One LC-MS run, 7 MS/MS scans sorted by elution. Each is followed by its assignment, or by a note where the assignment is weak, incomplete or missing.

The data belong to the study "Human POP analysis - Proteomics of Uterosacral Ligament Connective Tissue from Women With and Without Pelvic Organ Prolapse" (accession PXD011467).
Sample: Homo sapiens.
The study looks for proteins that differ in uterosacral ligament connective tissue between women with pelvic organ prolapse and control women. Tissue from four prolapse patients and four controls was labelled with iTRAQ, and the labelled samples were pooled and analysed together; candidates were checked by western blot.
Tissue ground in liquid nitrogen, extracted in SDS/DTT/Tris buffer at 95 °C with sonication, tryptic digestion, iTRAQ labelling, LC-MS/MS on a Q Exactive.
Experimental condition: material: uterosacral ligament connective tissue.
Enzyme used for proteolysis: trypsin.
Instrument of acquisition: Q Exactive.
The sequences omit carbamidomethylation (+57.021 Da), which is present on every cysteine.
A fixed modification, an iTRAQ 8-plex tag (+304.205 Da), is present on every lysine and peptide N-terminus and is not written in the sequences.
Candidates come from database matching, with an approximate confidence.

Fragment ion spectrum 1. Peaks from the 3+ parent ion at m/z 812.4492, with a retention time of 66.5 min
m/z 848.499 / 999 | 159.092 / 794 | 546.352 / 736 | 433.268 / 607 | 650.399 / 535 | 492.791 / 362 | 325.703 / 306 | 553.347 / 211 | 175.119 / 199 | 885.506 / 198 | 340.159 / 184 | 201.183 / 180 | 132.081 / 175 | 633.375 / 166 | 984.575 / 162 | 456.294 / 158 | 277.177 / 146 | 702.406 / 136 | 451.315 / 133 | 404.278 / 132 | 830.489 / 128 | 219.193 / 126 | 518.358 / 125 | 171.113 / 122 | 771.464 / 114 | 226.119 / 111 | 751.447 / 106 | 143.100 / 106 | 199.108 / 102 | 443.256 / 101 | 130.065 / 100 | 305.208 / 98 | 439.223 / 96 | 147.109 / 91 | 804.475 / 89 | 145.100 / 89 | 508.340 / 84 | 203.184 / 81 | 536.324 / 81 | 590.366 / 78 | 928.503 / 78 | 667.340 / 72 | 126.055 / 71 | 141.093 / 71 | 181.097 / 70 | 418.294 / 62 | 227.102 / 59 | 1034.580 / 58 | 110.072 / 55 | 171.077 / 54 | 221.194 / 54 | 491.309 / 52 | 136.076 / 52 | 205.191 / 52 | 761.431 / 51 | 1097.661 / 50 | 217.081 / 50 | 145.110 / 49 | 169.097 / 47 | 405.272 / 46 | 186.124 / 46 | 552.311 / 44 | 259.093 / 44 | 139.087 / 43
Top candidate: QLPQNVLDTSWPTPPPALR isolated at M+1
Probability correct: 0.99
Molecular formula: C104[13C]7H176N29[15N]O31; Monoisotopic mass: 2433.3323 Da; Protein: Unconventional myosin-Ic (MYO1C, O00159)
Peak labels:
m/z 848.499 / 999 y8 | 159.092 / 794 imm W | 546.352 / 736 b2 | 433.268 / 607 b1 | 650.399 / 535 y6 | 492.791 / 362 ? | 325.703 / 306 y6^2 | 553.347 / 211 y5 | 175.119 / 199 y1 | 885.506 / 198 b5 | 340.159 / 184 int. PQN | 201.183 / 180 ? | 132.081 / 175 ? | 633.375 / 166 y6-17 | 984.575 / 162 b6 | 456.294 / 158 y4 | 277.177 / 146 y5^2 | 702.406 / 136 ? | 451.315 / 133 ? | 404.278 / 132 ? | 830.489 / 128 y8-18 | 219.193 / 126 ? | 518.358 / 125 a2 | 171.113 / 122 int. PT-28 | 771.464 / 114 b4 | 226.119 / 111 int. PQ | 751.447 / 106 y7 | 143.100 / 106 ? | 199.108 / 102 int. PT | 443.256 / 101 ? | 130.065 / 100 ? | 305.208 / 98 ? | 439.223 / 96 ? | 147.109 / 91 ? | 804.475 / 89 ? | 145.100 / 89 ? | 508.340 / 84 ? | 203.184 / 81 ? | 536.324 / 81 y5-17 | 590.366 / 78 ? | 928.503 / 78 ? | 667.340 / 72 int. PQNVLD | 126.055 / 71 ? | 141.093 / 71 ? | 181.097 / 70 int. PT-18 | 418.294 / 62 ? | 227.102 / 59 ? | 1034.580 / 58 y9 | 110.072 / 55 ? | 171.077 / 54 ? | 221.194 / 54 ? | 491.309 / 52 ? | 136.076 / 52 ? | 205.191 / 52 ? | 761.431 / 51 ? | 1097.661 / 50 b7 | 217.081 / 50 int. DT | 145.110 / 49 ? | 169.097 / 47 int. PA | 405.272 / 46 a1 | 186.124 / 46 ? | 552.311 / 44 y10-18^2 | 259.093 / 44 ? | 139.087 / 43 ?

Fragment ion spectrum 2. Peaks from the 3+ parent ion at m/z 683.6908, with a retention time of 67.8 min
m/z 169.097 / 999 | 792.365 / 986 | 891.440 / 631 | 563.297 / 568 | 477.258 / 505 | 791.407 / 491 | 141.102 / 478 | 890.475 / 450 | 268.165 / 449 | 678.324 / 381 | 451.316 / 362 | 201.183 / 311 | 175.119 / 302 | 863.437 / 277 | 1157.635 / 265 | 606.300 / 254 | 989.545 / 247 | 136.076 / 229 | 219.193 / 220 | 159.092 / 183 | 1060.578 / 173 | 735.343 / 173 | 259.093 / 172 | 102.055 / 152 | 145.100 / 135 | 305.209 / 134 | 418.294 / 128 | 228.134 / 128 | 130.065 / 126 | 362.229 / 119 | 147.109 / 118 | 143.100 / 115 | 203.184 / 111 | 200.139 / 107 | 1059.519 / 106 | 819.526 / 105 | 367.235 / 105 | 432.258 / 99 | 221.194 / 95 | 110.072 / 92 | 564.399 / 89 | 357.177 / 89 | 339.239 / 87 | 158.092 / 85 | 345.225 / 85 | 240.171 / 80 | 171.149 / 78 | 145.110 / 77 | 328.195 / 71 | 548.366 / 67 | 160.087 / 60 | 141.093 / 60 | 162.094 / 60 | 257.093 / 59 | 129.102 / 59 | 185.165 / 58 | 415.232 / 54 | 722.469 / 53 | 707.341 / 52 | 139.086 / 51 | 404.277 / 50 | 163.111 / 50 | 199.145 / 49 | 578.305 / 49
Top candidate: GDEEGVPAVVIDMSGLR isolated at M+1
Probability correct: 0.99
Molecular formula: C80[13C]7H146N23[15N]O30S; Monoisotopic mass: 2047.0563 Da; Protein: Plastin-2 (LCP1, P13796)
Peak labels:
m/z 169.097 / 999 int. PA | 792.365 / 986 b5 | 891.440 / 631 b6 | 563.297 / 568 y5 | 477.258 / 505 b2 | 791.407 / 491 y7 | 141.102 / 478 int. PA-28 | 890.475 / 450 y8 | 268.165 / 449 int. VPA | 678.324 / 381 y6 | 451.316 / 362 ? | 201.183 / 311 ? | 175.119 / 302 y1 | 863.437 / 277 a6 | 1157.635 / 265 y11 | 606.300 / 254 b3 | 989.545 / 247 y9 | 136.076 / 229 ? | 219.193 / 220 ? | 159.092 / 183 ? | 1060.578 / 173 y10 | 735.343 / 173 b4 | 259.093 / 172 int. EE | 102.055 / 152 imm E | 145.100 / 135 ? | 305.209 / 134 ? | 418.294 / 128 ? | 228.134 / 128 ? | 130.065 / 126 ? | 362.229 / 119 b1 | 147.109 / 118 ? | 143.100 / 115 ? | 203.184 / 111 ? | 200.139 / 107 ? | 1059.519 / 106 b8 | 819.526 / 105 ? | 367.235 / 105 int. VPAV | 432.258 / 99 y4 | 221.194 / 95 ? | 110.072 / 92 ? | 564.399 / 89 ? | 357.177 / 89 ? | 339.239 / 87 ? | 158.092 / 85 y1-17 | 345.225 / 85 y3 | 240.171 / 80 ? | 171.149 / 78 int. VV-28 | 145.110 / 77 ? | 328.195 / 71 y3-17 | 548.366 / 67 ? | 160.087 / 60 ? | 141.093 / 60 ? | 162.094 / 60 ? | 257.093 / 59 ? | 129.102 / 59 ? | 185.165 / 58 ? | 415.232 / 54 y4-17 | 722.469 / 53 ? | 707.341 / 52 ? | 139.086 / 51 ? | 404.277 / 50 ? | 163.111 / 50 ? | 199.145 / 49 int. VV | 578.305 / 49 a3

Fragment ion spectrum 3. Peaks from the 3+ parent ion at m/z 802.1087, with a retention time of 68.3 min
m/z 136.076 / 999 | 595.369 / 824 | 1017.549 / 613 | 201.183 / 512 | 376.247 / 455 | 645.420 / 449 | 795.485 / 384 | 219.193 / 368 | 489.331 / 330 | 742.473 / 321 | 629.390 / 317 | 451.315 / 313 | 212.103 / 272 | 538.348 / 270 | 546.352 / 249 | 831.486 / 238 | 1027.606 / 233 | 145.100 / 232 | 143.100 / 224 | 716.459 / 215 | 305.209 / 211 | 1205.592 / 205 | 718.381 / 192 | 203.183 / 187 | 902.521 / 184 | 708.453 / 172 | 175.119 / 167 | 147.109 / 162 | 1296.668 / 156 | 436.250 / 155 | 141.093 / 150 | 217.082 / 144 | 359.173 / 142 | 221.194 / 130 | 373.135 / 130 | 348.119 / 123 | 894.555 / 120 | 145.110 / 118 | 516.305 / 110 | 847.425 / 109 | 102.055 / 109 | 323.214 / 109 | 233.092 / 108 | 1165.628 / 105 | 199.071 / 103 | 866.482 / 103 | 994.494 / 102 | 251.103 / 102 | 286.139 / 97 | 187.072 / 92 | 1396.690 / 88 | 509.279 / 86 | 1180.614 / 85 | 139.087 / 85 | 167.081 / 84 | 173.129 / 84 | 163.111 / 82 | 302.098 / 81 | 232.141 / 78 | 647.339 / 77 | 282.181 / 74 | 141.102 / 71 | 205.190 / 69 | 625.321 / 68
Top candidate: PGGLLLGDVAPNFEANTTVGR isolated at M+2
Probability correct: 0.99
Molecular formula: C99[13C]7H172N29[15N]O33; Monoisotopic mass: 2401.2908 Da; Protein: Peroxiredoxin-6 (PRDX6, P30041)
Peak labels:
m/z 136.076 / 999 ? | 595.369 / 824 ? | 1017.549 / 613 ? | 201.183 / 512 ? | 376.247 / 455 ? | 645.420 / 449 ? | 795.485 / 384 ? | 219.193 / 368 ? | 489.331 / 330 ? | 742.473 / 321 b5 | 629.390 / 317 b4 | 451.315 / 313 ? | 212.103 / 272 ? | 538.348 / 270 ? | 546.352 / 249 ? | 831.486 / 238 ? | 1027.606 / 233 b8 | 145.100 / 232 ? | 143.100 / 224 ? | 716.459 / 215 ? | 305.209 / 211 intact tag | 1205.592 / 205 y11 | 718.381 / 192 y7 | 203.183 / 187 ? | 902.521 / 184 ? | 708.453 / 172 ? | 175.119 / 167 y1 | 147.109 / 162 ? | 1296.668 / 156 ? | 436.250 / 155 ? | 141.093 / 150 ? | 217.082 / 144 ? | 359.173 / 142 ? | 221.194 / 130 ? | 373.135 / 130 ? | 348.119 / 123 ? | 894.555 / 120 ? | 145.110 / 118 ? | 516.305 / 110 b3 | 847.425 / 109 y8 | 102.055 / 109 imm E | 323.214 / 109 ? | 233.092 / 108 ? | 1165.628 / 105 ? | 199.071 / 103 ? | 866.482 / 103 ? | 994.494 / 102 y9 | 251.103 / 102 ? | 286.139 / 97 ? | 187.072 / 92 ? | 1396.690 / 88 ? | 509.279 / 86 ? | 1180.614 / 85 ? | 139.087 / 85 ? | 167.081 / 84 ? | 173.129 / 84 ? | 163.111 / 82 ? | 302.098 / 81 ? | 232.141 / 78 y2 | 647.339 / 77 y6 | 282.181 / 74 ? | 141.102 / 71 ? | 205.190 / 69 ? | 625.321 / 68 ?

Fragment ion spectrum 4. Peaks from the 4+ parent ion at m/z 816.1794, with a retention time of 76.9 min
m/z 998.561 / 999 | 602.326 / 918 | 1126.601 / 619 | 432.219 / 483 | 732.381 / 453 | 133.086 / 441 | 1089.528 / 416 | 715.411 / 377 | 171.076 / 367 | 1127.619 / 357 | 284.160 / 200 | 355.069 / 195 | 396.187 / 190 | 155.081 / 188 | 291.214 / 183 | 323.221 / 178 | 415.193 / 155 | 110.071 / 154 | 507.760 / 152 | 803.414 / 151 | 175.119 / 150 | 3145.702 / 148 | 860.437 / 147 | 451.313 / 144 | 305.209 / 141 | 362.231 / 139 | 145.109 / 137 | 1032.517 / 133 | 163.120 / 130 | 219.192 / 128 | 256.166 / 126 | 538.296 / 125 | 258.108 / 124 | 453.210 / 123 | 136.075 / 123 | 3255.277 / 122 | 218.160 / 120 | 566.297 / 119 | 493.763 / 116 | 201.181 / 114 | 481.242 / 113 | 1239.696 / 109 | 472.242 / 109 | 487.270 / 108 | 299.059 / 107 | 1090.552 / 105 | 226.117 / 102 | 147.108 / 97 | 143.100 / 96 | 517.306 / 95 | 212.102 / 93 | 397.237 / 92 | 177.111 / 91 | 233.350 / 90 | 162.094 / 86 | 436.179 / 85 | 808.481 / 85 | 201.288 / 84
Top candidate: GPSGEAGTAGPP[Oxidation]GTP[Oxidation]GPQGLLGAP[Oxidation]GILGLP[Oxidation]GSR
Probability correct: 0.30
Other possibilities: none of these (prob. 0.70)
Peak labels:
m/z 998.561 / 999 y10 | 602.326 / 918 y6 | 1126.601 / 619 y12 | 432.219 / 483 y4 | 732.381 / 453 b5 | 133.086 / 441 ? | 1089.528 / 416 b10 | 715.411 / 377 y7 | 171.076 / 367 int. P[Oxidation]G | 1127.619 / 357 ? | 284.160 / 200 int. P[Oxidation]GI | 355.069 / 195 ? | 396.187 / 190 int. P[Oxidation]GPQ | 155.081 / 188 int. GP | 291.214 / 183 ? | 323.221 / 178 ? | 415.193 / 155 y4-17 | 110.071 / 154 ? | 507.760 / 152 ? | 803.414 / 151 b6 | 175.119 / 150 y1 | 3145.702 / 148 ? | 860.437 / 147 b7 | 451.313 / 144 ? | 305.209 / 141 intact tag | 362.231 / 139 b1 | 145.109 / 137 ? | 1032.517 / 133 b9 | 163.120 / 130 ? | 219.192 / 128 ? | 256.166 / 126 ? | 538.296 / 125 ? | 258.108 / 124 int. GEA | 453.210 / 123 int. P[Oxidation]GPQG | 136.075 / 123 ? | 3255.277 / 122 ? | 218.160 / 120 ? | 566.297 / 119 ? | 493.763 / 116 ? | 201.181 / 114 ? | 481.242 / 113 ? | 1239.696 / 109 y13 | 472.242 / 109 ? | 487.270 / 108 ? | 299.059 / 107 ? | 1090.552 / 105 ? | 226.117 / 102 int. PQ | 147.108 / 97 ? | 143.100 / 96 ? | 517.306 / 95 ? | 212.102 / 93 ? | 397.237 / 92 ? | 177.111 / 91 ? | 233.350 / 90 ? | 162.094 / 86 ? | 436.179 / 85 ? | 808.481 / 85 ? | 201.288 / 84 ?

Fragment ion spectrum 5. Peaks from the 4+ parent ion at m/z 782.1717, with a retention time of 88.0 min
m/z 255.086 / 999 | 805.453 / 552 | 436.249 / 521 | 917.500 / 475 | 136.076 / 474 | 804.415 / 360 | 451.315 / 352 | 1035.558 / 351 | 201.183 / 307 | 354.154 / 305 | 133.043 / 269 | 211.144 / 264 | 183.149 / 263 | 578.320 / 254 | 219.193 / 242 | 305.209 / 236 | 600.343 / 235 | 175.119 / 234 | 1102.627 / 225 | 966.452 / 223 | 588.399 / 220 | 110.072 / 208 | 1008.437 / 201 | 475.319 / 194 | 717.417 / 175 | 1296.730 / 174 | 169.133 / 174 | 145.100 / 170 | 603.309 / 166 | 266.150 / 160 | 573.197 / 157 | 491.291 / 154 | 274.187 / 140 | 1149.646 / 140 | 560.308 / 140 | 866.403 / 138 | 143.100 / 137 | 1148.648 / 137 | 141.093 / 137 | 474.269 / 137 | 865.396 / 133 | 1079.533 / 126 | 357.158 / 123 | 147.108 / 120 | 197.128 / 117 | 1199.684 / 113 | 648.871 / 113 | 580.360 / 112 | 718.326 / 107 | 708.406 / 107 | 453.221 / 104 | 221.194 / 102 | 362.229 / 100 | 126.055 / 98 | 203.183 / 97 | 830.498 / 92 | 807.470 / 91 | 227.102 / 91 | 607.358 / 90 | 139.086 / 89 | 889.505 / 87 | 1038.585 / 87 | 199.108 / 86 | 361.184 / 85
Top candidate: WSPELPVCAPIICPPPSIPTFATLR isolated at M+2
Probability correct: 0.90
Molecular formula: C138[13C]7H227N34[15N]O37S2; Monoisotopic mass: 3122.6604 Da; Protein: Beta-2-glycoprotein 1 (APOH, P02749)
Peak labels:
m/z 255.086 / 999 ? | 805.453 / 552 y7 | 436.249 / 521 ? | 917.500 / 475 b5 | 136.076 / 474 ? | 804.415 / 360 b4 | 451.315 / 352 ? | 1035.558 / 351 ? | 201.183 / 307 ? | 354.154 / 305 ? | 133.043 / 269 imm C(cam) | 211.144 / 264 ? | 183.149 / 263 ? | 578.320 / 254 b2 | 219.193 / 242 ? | 305.209 / 236 ? | 600.343 / 235 y11^2 | 175.119 / 234 y1 | 1102.627 / 225 y10 | 966.452 / 223 ? | 588.399 / 220 ? | 110.072 / 208 ? | 1008.437 / 201 ? | 475.319 / 194 ? | 717.417 / 175 ? | 1296.730 / 174 y12 | 169.133 / 174 ? | 145.100 / 170 ? | 603.309 / 166 ? | 266.150 / 160 ? | 573.197 / 157 ? | 491.291 / 154 b1 | 274.187 / 140 ? | 1149.646 / 140 ? | 560.308 / 140 b2-18 | 866.403 / 138 ? | 143.100 / 137 ? | 1148.648 / 137 ? | 141.093 / 137 ? | 474.269 / 137 ? | 865.396 / 133 ? | 1079.533 / 126 ? | 357.158 / 123 int. PVC | 147.108 / 120 ? | 197.128 / 117 ? | 1199.684 / 113 y11 | 648.871 / 113 y12^2 | 580.360 / 112 ? | 718.326 / 107 ? | 708.406 / 107 y6 | 453.221 / 104 ? | 221.194 / 102 ? | 362.229 / 100 ? | 126.055 / 98 ? | 203.183 / 97 ? | 830.498 / 92 ? | 807.470 / 91 ? | 227.102 / 91 ? | 607.358 / 90 y5 | 139.086 / 89 ? | 889.505 / 87 a5 | 1038.585 / 87 ? | 199.108 / 86 ? | 361.184 / 85 ?

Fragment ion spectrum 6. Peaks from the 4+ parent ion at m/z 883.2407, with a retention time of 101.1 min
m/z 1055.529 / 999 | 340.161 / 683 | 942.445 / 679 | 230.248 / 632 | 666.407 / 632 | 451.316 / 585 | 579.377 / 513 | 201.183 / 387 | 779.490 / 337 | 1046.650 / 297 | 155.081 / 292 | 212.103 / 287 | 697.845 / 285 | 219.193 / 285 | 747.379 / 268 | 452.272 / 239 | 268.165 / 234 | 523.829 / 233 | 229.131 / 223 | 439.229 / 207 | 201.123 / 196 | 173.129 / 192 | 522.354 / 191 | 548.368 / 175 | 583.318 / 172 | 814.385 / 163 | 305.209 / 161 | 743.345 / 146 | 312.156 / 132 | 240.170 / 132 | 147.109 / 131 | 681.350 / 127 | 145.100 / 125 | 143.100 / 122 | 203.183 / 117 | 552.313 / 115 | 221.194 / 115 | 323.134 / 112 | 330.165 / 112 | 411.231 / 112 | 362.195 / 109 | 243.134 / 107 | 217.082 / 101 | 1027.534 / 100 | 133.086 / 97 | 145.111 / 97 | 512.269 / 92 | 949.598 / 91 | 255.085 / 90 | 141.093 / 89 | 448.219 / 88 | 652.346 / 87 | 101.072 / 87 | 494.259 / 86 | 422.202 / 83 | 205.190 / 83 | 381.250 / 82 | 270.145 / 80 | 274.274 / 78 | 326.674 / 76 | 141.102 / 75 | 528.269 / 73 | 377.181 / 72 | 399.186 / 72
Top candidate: FMCAQLPNQVLESISIIDTP[Oxidation]GILSGAK isolated at M+3
Probability correct: 0.70
Other possibilities: FMCAQLP[Oxidation]NQVLESISIIDTPGILSGAK isolated at M+3 (prob. 0.15)
The fragments leave the site open.
Protein: EH domain-containing protein 2 (EHD2, Q9NZN4)
Peak labels, taking the likeliest candidate:
m/z 1055.529 / 999 b6 | 340.161 / 683 int. PNQ | 942.445 / 679 b5 | 230.248 / 632 ? | 666.407 / 632 y4 | 451.316 / 585 y1 | 579.377 / 513 y3 | 201.183 / 387 ? | 779.490 / 337 y5 | 1046.650 / 297 ? | 155.081 / 292 ? | 212.103 / 287 ? | 697.845 / 285 ? | 219.193 / 285 ? | 747.379 / 268 ? | 452.272 / 239 ? | 268.165 / 234 ? | 523.829 / 233 ? | 229.131 / 223 ? | 439.229 / 207 int. PNQV | 201.123 / 196 ? | 173.129 / 192 ? | 522.354 / 191 y2 | 548.368 / 175 ? | 583.318 / 172 b2 | 814.385 / 163 b4 | 305.209 / 161 intact tag | 743.345 / 146 b3 | 312.156 / 132 int. LES-18 | 240.170 / 132 ? | 147.109 / 131 ? | 681.350 / 127 int. PNQVLE | 145.100 / 125 ? | 143.100 / 122 ? | 203.183 / 117 ? | 552.313 / 115 int. PNQVL | 221.194 / 115 ? | 323.134 / 112 ? | 330.165 / 112 int. LES | 411.231 / 112 ? | 362.195 / 109 ? | 243.134 / 107 ? | 217.082 / 101 ? | 1027.534 / 100 a6 | 133.086 / 97 ? | 145.111 / 97 ? | 512.269 / 92 ? | 949.598 / 91 y7 | 255.085 / 90 ? | 141.093 / 89 ? | 448.219 / 88 ? | 652.346 / 87 ? | 101.072 / 87 imm Q | 494.259 / 86 ? | 422.202 / 83 ? | 205.190 / 83 ? | 381.250 / 82 ? | 270.145 / 80 ? | 274.274 / 78 ? | 326.674 / 76 ? | 141.102 / 75 ? | 528.269 / 73 ? | 377.181 / 72 ? | 399.186 / 72 ?

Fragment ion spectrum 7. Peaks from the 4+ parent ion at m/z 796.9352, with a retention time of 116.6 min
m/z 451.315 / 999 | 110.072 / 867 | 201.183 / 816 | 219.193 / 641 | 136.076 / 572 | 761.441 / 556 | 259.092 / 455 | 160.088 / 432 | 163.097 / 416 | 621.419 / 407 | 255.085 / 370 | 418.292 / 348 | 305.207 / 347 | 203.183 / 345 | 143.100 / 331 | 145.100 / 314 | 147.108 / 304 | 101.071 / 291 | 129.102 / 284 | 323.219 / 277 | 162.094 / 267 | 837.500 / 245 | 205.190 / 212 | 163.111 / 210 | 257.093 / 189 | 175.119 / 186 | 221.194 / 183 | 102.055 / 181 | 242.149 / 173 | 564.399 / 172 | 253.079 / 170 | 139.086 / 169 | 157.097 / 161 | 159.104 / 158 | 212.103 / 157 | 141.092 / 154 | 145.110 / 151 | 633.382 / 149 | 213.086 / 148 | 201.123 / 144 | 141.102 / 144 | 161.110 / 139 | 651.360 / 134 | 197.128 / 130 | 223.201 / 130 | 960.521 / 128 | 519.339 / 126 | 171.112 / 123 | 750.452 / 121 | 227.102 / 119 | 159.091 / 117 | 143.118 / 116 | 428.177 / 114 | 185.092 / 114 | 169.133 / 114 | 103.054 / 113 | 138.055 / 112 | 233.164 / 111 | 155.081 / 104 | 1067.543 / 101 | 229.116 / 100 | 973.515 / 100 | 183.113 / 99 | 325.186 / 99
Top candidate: TLNQPDSQLQLTTGN[Deamidated]GLFLSEGLK isolated at M+1
Probability correct: 0.80
Other possibilities: none of these (prob. 0.20)
Peak labels:
m/z 451.315 / 999 y1 | 110.072 / 867 ? | 201.183 / 816 ? | 219.193 / 641 ? | 136.076 / 572 ? | 761.441 / 556 b4 | 259.092 / 455 ? | 160.088 / 432 ? | 163.097 / 416 ? | 621.419 / 407 y3 | 255.085 / 370 ? | 418.292 / 348 ? | 305.207 / 347 intact tag | 203.183 / 345 ? | 143.100 / 331 ? | 145.100 / 314 ? | 147.108 / 304 ? | 101.071 / 291 imm Q | 129.102 / 284 ? | 323.219 / 277 ? | 162.094 / 267 ? | 837.500 / 245 y5 | 205.190 / 212 ? | 163.111 / 210 ? | 257.093 / 189 ? | 175.119 / 186 ? | 221.194 / 183 ? | 102.055 / 181 imm E | 242.149 / 173 ? | 564.399 / 172 y2 | 253.079 / 170 ? | 139.086 / 169 ? | 157.097 / 161 ? | 159.104 / 158 ? | 212.103 / 157 ? | 141.092 / 154 ? | 145.110 / 151 ? | 633.382 / 149 b3 | 213.086 / 148 ? | 201.123 / 144 ? | 141.102 / 144 ? | 161.110 / 139 ? | 651.360 / 134 ? | 197.128 / 130 ? | 223.201 / 130 ? | 960.521 / 128 ? | 519.339 / 126 b2 | 171.112 / 123 ? | 750.452 / 121 y4 | 227.102 / 119 ? | 159.091 / 117 ? | 143.118 / 116 ? | 428.177 / 114 ? | 185.092 / 114 ? | 169.133 / 114 ? | 103.054 / 113 ? | 138.055 / 112 ? | 233.164 / 111 ? | 155.081 / 104 ? | 1067.543 / 101 ? | 229.116 / 100 ? | 973.515 / 100 b6 | 183.113 / 99 ? | 325.186 / 99 ?